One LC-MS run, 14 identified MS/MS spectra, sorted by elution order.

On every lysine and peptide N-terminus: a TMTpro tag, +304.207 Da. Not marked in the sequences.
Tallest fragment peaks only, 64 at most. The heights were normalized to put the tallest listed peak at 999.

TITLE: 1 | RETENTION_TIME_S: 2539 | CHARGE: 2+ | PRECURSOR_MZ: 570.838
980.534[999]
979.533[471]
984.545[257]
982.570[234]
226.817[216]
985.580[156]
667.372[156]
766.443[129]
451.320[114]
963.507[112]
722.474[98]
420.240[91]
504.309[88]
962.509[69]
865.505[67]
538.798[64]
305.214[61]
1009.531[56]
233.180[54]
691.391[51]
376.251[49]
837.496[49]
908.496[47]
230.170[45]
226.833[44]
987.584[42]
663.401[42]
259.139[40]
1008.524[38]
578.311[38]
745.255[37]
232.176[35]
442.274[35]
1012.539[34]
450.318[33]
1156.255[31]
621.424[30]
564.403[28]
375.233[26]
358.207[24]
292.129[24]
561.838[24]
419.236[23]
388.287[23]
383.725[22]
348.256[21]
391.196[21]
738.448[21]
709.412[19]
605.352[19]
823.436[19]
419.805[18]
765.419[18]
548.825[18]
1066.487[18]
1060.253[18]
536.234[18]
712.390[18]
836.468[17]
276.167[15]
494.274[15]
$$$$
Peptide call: AQYVVTR 90%
PTMs: only the fixed ones
Chemical formula: C45[13C]7H86N12[15N]2O14
Calculated monoisotopic mass: 1139.6623 Da
Annotated peaks: y2 at 276.167 | y3 at 375.233 | y6 at 765.419 | b1 at 376.251 | b2 at 504.309 | b3 at 667.372 | b4 at 766.443 | b5 at 865.505 | y2-NH3 at 259.139 | y3-NH3 at 358.207 | a1 at 348.256 | a4 at 738.448 | p-H2O 2+ at 561.838 | tag ion at 305.214

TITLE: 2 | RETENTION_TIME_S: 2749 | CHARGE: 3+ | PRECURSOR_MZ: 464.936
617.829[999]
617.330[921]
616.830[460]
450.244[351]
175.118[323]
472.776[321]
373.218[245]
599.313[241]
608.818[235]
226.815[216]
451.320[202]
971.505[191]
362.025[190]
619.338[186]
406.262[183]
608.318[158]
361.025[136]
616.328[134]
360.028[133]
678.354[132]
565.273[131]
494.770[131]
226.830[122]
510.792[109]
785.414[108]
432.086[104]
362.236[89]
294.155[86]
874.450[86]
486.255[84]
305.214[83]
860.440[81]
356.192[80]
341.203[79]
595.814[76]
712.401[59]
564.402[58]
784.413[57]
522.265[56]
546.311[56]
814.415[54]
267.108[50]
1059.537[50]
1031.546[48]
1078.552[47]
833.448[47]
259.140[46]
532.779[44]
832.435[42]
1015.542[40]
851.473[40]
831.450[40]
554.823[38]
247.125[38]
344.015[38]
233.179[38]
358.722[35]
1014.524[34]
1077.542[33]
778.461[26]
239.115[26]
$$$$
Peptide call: GYRLPEPTR 98%
PTMs: only the fixed ones
Chemical formula: C56[13C]7H102N16[15N]2O17
Calculated monoisotopic mass: 1391.7846 Da
Annotated peaks: y1 at 175.118 | y3 at 373.218 | y5 at 599.313 | y6 at 712.401 | b1 at 362.236 | b3 2+ at 341.203 | b6 2+ at 510.792 | y2-NH3 at 259.140 | y3-NH3 at 356.192 | y7-NH3 at 851.473 | tag ion at 305.214

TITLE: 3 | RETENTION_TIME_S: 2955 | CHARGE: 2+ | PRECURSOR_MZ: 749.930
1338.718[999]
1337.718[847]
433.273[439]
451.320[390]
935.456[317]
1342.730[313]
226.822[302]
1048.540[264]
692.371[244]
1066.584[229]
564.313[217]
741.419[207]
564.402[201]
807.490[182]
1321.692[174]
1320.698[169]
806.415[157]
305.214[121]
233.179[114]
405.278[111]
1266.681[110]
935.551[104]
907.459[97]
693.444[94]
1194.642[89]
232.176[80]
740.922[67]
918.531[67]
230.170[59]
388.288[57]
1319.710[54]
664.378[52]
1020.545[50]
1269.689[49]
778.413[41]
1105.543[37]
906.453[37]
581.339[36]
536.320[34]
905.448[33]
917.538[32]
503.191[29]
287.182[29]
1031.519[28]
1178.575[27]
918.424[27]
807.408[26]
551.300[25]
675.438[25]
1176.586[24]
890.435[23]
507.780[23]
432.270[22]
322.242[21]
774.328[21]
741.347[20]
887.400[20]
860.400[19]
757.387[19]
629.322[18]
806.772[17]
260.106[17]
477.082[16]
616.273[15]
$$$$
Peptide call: QMQNELK 99%
PTMs: only the fixed ones
Chemical formula: C52[13C]14H113N13[15N]4O19S
Calculated monoisotopic mass: 1497.8470 Da
Annotated peaks: y1 at 451.320 | y2 at 564.402 | y3 at 693.444 | y4 at 807.490 | y5 at 935.551 | y6 at 1066.584 | b1 at 433.273 | b2 at 564.313 | b3 at 692.371 | b4 at 806.415 | b5 at 935.456 | b6 at 1048.540 | y3-H2O at 675.438 | y5-H2O at 917.538 | b5-NH3 at 918.424 | b6-NH3 at 1031.519 | a1 at 405.278 | a2 at 536.320 | a3 at 664.378 | a5 at 907.459 | a6 at 1020.545 | p-H2O 2+ at 740.922 | p-NH3 2+ at 741.419 | MQ internal at 260.106 | MQNE internal at 503.191 | tag ion at 305.214

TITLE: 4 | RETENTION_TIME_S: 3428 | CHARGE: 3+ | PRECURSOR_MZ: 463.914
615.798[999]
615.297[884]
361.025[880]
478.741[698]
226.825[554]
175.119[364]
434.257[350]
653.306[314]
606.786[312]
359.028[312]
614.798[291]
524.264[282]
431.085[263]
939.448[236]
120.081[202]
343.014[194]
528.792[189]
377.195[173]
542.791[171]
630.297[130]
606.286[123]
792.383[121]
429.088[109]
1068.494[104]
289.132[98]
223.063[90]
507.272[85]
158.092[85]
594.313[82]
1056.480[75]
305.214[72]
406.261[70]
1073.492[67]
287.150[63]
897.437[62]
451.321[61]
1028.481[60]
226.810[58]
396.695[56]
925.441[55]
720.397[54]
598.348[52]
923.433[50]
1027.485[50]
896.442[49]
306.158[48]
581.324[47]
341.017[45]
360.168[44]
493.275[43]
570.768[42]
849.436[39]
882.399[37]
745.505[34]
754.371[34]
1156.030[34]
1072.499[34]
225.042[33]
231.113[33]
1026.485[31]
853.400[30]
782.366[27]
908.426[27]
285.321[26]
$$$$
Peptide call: EFREFAMR 99%
PTMs: only the fixed ones
Chemical formula: C56[13C]7H97N15[15N]2O16S
Calculated monoisotopic mass: 1388.7195 Da
Annotated peaks: y1 at 175.119 | y2 at 306.158 | y3 at 377.195 | y4 at 524.264 | y5 at 653.306 | y7 2+ at 478.741 | b1 at 434.257 | b2 at 581.324 | b5 2+ at 507.272 | b6 2+ at 542.791 | y1-NH3 at 158.092 | y2-NH3 at 289.132 | y3-NH3 at 360.168 | y6-NH3 at 792.383 | y6-NH3 2+ at 396.695 | y7-NH3 at 939.448 | b3-NH3 at 720.397 | b4-NH3 at 849.436 | a1 at 406.261 | imm F at 120.081 | tag ion at 305.214

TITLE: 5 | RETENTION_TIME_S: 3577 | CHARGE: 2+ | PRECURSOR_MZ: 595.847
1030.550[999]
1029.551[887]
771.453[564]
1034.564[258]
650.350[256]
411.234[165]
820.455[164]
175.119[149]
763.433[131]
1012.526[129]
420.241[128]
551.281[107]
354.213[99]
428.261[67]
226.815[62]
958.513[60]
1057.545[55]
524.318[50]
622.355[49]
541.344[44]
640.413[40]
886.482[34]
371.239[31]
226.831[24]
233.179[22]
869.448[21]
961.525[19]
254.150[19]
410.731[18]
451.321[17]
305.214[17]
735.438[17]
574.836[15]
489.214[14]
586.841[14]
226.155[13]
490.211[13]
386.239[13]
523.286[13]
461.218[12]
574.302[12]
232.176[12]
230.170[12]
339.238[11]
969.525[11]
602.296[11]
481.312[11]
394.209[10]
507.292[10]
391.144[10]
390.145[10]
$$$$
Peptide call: DMVIGPVR 99%
PTMs: only the fixed ones
Chemical formula: C46[13C]7H92N12[15N]2O14S
Calculated monoisotopic mass: 1189.6814 Da
Annotated peaks: y1 at 175.119 | y3 at 371.239 | y4 at 428.261 | y5 at 541.344 | y6 at 640.413 | y7 at 771.453 | b1 at 420.241 | b2 at 551.281 | b3 at 650.350 | b4 at 763.433 | b5 at 820.455 | y3-NH3 at 354.213 | y4-NH3 at 411.234 | y5-NH3 at 524.318 | a2 at 523.286 | a3 at 622.355 | a4 at 735.438 | p-H2O 2+ at 586.841 | GPV internal at 254.150 | tag ion at 305.214

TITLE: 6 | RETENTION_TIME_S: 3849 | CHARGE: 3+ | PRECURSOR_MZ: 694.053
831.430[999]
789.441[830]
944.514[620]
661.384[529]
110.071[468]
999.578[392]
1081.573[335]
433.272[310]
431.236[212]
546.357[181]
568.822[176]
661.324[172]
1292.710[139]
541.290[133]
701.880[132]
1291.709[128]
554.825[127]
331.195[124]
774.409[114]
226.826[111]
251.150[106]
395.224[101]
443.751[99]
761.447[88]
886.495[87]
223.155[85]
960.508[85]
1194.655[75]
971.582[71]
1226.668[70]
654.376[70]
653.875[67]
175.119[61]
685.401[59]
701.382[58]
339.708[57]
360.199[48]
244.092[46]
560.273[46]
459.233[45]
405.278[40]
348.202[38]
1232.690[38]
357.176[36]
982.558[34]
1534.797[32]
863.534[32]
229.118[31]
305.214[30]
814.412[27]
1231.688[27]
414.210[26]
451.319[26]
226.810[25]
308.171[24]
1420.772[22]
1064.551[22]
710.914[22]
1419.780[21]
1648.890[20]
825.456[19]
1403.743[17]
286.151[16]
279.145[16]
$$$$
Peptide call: QIDQPLHLGITEAGGAR 99%
PTMs: only the fixed ones
Chemical formula: C84[13C]7H151N25[15N]2O28
Calculated monoisotopic mass: 2079.1397 Da
Annotated peaks: y1 at 175.119 | y4 at 360.199 | y5 at 431.236 | y6 at 560.273 | y7 at 661.324 | y8 at 774.409 | y9 at 831.430 | y10 at 944.514 | y11 at 1081.573 | y11 2+ at 541.290 | y12 at 1194.655 | y13 at 1291.709 | y14 at 1419.780 | y15 at 1534.797 | b1 at 433.272 | b2 at 546.357 | b3 at 661.384 | b4 at 789.441 | b5 at 886.495 | b6 at 999.578 | b7 2+ at 568.822 | b9 2+ at 653.875 | b12 2+ at 825.456 | y3-NH3 at 286.151 | y5-NH3 at 414.210 | y11-NH3 at 1064.551 | y14-H2O 2+ at 701.382 | y14-NH3 2+ at 701.880 | b6-NH3 at 982.558 | b8-NH3 at 1232.690 | a1 at 405.278 | a4 at 761.447 | a6 at 971.582 | LH-CO internal at 223.155 | ID internal at 229.118 | DQ internal at 244.092 | LH internal at 251.150 | HLG internal at 308.171 | PLH internal at 348.202 | IDQ internal at 357.176 | imm H at 110.071 | tag ion at 305.214 | b9 2+ isotope at 654.376 | y13 isotope at 1292.710 | y14 isotope at 1420.772

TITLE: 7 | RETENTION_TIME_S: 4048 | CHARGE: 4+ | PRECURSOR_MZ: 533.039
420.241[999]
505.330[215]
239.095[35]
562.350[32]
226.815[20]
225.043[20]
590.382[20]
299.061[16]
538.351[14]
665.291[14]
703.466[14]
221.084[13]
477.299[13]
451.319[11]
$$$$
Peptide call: TAIIWEGDDASQSK 90%
PTMs: only the fixed ones
Chemical formula: C81[13C]14H151N19[15N]4O31
Calculated monoisotopic mass: 2128.1297 Da
Annotated peaks: y1 at 451.319 | y2 at 538.351 | b2 at 477.299 | b3 at 590.382 | b4 at 703.466

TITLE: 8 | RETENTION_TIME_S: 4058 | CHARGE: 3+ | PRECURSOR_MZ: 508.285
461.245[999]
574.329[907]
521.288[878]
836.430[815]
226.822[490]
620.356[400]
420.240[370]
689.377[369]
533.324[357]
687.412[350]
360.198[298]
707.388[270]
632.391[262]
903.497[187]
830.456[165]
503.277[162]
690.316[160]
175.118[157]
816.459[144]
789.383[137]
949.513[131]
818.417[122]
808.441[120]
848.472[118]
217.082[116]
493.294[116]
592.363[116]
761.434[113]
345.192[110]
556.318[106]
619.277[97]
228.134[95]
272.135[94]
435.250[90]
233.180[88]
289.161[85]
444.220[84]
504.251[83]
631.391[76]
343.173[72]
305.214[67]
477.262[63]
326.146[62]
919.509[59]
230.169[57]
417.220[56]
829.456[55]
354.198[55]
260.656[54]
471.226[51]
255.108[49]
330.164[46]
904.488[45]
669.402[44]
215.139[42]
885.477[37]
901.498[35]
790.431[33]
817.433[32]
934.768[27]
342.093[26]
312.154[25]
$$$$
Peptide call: DTVSELLTANR 99%
PTMs: only the fixed ones
Chemical formula: C58[13C]7H112N16[15N]2O23
Calculated monoisotopic mass: 1521.8323 Da
Annotated peaks: y1 at 175.118 | y2 at 289.161 | y3 at 360.198 | y4 at 461.245 | y5 at 574.329 | y6 at 687.412 | y7 at 816.459 | b1 at 420.240 | b2 at 521.288 | b3 at 620.356 | b4 at 707.388 | b5 at 836.430 | b6 at 949.513 | y2-NH3 at 272.135 | y3-NH3 at 343.173 | y4-NH3 at 444.220 | y5-H2O at 556.318 | y6-H2O at 669.402 | y8-H2O at 885.477 | b2-H2O at 503.277 | b4-H2O at 689.377 | b5-H2O at 818.417 | a2 at 493.294 | a3 at 592.363 | a5 at 808.441 | LT internal at 215.139 | SE internal at 217.082 | SEL-H2O internal at 312.154 | SEL internal at 330.164 | tag ion at 305.214

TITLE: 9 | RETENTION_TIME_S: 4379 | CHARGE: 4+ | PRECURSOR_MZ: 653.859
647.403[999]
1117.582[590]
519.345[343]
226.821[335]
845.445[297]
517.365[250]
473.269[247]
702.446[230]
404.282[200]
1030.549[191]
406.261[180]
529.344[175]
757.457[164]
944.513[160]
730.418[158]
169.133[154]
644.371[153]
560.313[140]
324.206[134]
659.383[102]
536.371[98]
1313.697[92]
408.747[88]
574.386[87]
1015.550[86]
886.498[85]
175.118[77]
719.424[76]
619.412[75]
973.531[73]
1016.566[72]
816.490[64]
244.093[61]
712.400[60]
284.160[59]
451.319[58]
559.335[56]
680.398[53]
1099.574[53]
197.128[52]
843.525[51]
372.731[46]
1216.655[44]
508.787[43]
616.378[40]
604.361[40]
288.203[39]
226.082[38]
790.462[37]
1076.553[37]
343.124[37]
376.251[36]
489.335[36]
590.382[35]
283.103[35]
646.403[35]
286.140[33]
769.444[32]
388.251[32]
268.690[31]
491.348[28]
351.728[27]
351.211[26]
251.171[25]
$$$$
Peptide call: ALTEANGDIELAIENM[+15.9949]RK 90%
PTMs: oxidation on M16
Chemical formula: C99[13C]14H192N26[15N]4O37S
Calculated monoisotopic mass: 2611.4136 Da
Annotated peaks: y1 at 451.319 | y9 2+ at 712.400 | b1 at 376.251 | b2 at 489.335 | b3 at 590.382 | b4 at 719.424 | b5 at 790.462 | b8 at 1076.553 | y9-CH4SO 2+ at 680.398 | b6-H2O at 886.498
Probable second peptide in the scan: VIGQNEAVDAVSNAIR (3+, m/z 654.03): y1 at 175.118 | y2 at 288.203 | b2 at 517.365 | y5 at 560.313 | b3 at 574.386 | y6 at 659.383 | b4 at 702.446 | y7 at 730.418 | b5 at 816.490 | y8 at 845.445 | y9 at 944.513 | y10 at 1015.550 | b7 at 1016.566

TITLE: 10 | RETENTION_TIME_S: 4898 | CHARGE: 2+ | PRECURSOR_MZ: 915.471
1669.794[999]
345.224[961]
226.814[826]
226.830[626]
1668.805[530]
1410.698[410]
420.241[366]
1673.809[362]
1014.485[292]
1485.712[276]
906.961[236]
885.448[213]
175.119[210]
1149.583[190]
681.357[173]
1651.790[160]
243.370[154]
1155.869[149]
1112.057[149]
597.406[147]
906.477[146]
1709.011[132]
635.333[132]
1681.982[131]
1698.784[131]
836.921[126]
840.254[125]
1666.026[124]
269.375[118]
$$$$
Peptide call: DFNFGEITAADIGR 90%
PTMs: only the fixed ones
Chemical formula: C75[13C]7H125N19[15N]2O26
Calculated monoisotopic mass: 1828.9280 Da
Annotated peaks: y1 at 175.119 | y3 at 345.224 | y11 at 1149.583 | y13 at 1410.698 | b1 at 420.241 | b3 at 681.357 | b5 at 885.448 | b6 at 1014.485 | b11 at 1485.712 | p-NH3 2+ at 906.961

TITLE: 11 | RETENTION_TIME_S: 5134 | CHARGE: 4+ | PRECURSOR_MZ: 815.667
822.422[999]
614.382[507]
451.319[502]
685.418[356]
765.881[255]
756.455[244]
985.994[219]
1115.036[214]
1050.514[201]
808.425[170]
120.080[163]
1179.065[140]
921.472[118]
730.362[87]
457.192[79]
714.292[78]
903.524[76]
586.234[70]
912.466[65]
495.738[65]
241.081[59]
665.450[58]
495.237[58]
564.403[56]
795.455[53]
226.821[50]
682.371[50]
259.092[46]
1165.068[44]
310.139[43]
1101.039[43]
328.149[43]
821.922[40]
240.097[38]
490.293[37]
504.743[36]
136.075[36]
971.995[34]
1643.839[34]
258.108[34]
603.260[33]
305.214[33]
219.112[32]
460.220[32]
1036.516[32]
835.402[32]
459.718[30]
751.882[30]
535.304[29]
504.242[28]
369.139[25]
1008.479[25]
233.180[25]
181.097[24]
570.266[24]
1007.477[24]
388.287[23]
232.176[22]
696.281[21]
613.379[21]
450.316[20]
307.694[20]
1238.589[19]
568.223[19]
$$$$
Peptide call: TEFLFMDRDALPTEEEQFAAYK 99%
PTMs: only the fixed ones
Chemical formula: C136[13C]14H225N29[15N]4O45S
Calculated monoisotopic mass: 3258.6404 Da
Annotated peaks: y1 at 451.319 | y2 at 614.382 | y2 2+ at 307.694 | y3 at 685.418 | y4 at 756.455 | y5 at 903.524 | b2 at 535.304 | b3 at 682.371 | b4 at 795.455 | b9 2+ at 730.362 | b10 2+ at 765.881 | b11 at 1643.839 | b11 2+ at 822.422 | b13 2+ at 921.472 | b14 2+ at 985.994 | b15 2+ at 1050.514 | b16 2+ at 1115.036 | b17 2+ at 1179.065 | b13-H2O 2+ at 912.466 | FA internal at 219.112 | EQ-H2O internal at 240.097 | EE-H2O internal at 241.081 | EQ internal at 258.108 | EE internal at 259.092 | PTE-H2O internal at 310.139 | PTE internal at 328.149 | PTEE internal at 457.192 | PTEEE internal at 586.234 | PTEEEQ internal at 714.292 | imm F at 120.080 | imm Y at 136.075 | tag ion at 305.214

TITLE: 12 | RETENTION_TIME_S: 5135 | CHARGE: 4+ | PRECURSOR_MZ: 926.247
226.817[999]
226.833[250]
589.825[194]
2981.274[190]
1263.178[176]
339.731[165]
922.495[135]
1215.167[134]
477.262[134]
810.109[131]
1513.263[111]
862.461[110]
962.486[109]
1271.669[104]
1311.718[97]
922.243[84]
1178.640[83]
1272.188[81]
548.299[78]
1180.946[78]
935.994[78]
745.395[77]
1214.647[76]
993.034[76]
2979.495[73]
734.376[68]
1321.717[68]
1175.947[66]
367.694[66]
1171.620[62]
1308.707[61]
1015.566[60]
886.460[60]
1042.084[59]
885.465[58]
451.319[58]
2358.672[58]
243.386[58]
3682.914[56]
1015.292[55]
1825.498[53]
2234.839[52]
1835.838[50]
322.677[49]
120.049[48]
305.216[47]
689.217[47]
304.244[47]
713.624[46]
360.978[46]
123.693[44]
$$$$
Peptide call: GDAWIDVVNPATEAVISRIPDGQAEDARK 90%
PTMs: only the fixed ones
Chemical formula: C149[13C]14H263N41[15N]4O52
Calculated monoisotopic mass: 3700.9670 Da
Annotated peaks: y1 at 451.319 | y3 2+ at 339.731 | y8 at 1178.640 | y8 2+ at 589.825 | y16 2+ at 1015.566 | y20 2+ at 1214.647 | y20 3+ at 810.109 | y21 2+ at 1271.669 | b2 at 477.262 | b3 at 548.299 | b4 at 734.376 | b6 at 962.486 | tag ion at 305.216

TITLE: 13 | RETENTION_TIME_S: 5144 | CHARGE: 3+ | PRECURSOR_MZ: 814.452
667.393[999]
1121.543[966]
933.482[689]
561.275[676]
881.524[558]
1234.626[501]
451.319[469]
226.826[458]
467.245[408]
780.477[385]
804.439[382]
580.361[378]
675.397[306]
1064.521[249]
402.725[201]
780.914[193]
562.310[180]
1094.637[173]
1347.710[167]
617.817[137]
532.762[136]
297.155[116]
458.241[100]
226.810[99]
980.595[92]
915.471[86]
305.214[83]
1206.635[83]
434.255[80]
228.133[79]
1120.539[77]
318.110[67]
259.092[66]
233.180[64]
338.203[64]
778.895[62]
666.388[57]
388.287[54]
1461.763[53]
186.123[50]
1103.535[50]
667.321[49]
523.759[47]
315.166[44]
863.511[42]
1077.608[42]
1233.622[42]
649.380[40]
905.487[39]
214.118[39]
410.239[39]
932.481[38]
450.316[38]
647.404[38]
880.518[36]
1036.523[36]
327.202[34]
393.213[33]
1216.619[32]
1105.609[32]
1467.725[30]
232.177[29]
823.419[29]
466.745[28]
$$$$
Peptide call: EQLEEMGLINVTLSEK 99%
PTMs: only the fixed ones
Chemical formula: C94[13C]14H183N21[15N]4O35S
Calculated monoisotopic mass: 2440.3380 Da
Annotated peaks: y1 at 451.319 | y2 at 580.361 | y3 at 667.393 | y4 at 780.477 | y5 at 881.524 | y6 at 980.595 | y7 at 1094.637 | b1 at 434.255 | b2 at 562.310 | b3 at 675.397 | b4 at 804.439 | b5 at 933.482 | b6 at 1064.521 | b7 at 1121.543 | b8 at 1234.626 | b9 at 1347.710 | b10 at 1461.763 | y3-H2O at 649.380 | y5-H2O at 863.511 | y7-NH3 at 1077.608 | b5-H2O at 915.471 | b7-H2O at 1103.535 | b8-H2O at 1216.619 | a3 at 647.404 | a5 at 905.487 | a6 at 1036.523 | a8 at 1206.635 | NV-CO internal at 186.123 | NV internal at 214.118 | IN internal at 228.133 | EE internal at 259.092 | NVT-H2O internal at 297.155 | NVT internal at 315.166 | EMG internal at 318.110 | INV internal at 327.202 | tag ion at 305.214

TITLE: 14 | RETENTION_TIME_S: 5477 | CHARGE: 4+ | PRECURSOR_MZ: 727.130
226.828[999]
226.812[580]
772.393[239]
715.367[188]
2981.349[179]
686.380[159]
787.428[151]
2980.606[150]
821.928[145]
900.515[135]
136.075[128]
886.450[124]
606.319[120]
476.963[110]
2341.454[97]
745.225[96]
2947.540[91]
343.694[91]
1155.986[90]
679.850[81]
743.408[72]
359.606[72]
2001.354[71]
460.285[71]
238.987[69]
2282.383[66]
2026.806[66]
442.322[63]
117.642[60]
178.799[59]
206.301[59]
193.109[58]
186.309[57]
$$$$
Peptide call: NHDTGVSPVFAGGVEYAITPEIATR 90%
PTMs: only the fixed ones
Chemical formula: C123[13C]7H202N32[15N]2O41
Calculated monoisotopic mass: 2904.4942 Da
Annotated peaks: y4 at 460.285 | y6 at 686.380 | y6 2+ at 343.694 | y7 at 787.428 | y8 at 900.515 | b4 at 772.393 | b9 2+ at 606.319 | b10 2+ at 679.850 | b11 2+ at 715.367 | b14 2+ at 821.928 | b15 2+ at 886.450 | imm Y at 136.075

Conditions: Peptides were generated by digestion with trypsin. Acquisition was done on Orbitrap Fusion Lumos.